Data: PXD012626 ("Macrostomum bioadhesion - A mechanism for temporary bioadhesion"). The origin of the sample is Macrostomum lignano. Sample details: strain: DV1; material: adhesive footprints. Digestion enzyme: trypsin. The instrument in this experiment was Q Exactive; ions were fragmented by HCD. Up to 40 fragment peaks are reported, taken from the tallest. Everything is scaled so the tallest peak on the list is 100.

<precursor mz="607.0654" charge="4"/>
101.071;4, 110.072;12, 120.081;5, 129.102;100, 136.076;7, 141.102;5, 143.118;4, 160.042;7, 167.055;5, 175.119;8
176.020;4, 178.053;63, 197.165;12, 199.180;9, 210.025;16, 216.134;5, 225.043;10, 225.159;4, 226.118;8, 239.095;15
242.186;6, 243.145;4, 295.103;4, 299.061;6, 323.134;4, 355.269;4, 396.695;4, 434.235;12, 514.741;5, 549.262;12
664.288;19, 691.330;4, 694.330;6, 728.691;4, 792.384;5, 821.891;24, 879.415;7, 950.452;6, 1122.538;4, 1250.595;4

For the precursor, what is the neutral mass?
Mass (neutral) 2424.232 Da, computed as (m/z − 1.00728) × 4.

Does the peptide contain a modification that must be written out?
No, there is none to report.

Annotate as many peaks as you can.
y1 (175.12), y4 (434.24), y5 (549.26), y6 (664.29), y7 (792.38), y7^2 (396.70), y8 (879.42), y9 (950.45), y11 (1122.54), y13 (1250.60), y14^2 (694.33), y17^2 (821.89), y22^3 (728.69), b2 (242.19), b3 (355.27), b2-17 (225.16), imm(H) (110.07)

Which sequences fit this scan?
KLIADNKPSAHGATAASKDDATSR (prob. 99%)

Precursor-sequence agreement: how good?
A theoretical m/z of 607.0662 puts the error at -1.3 ppm.

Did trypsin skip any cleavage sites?
2 in total, after K1 and K18.

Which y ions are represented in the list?
y1, y4, y5, y6, y7, y8, y9, y11, y13, y14, y17 and y22.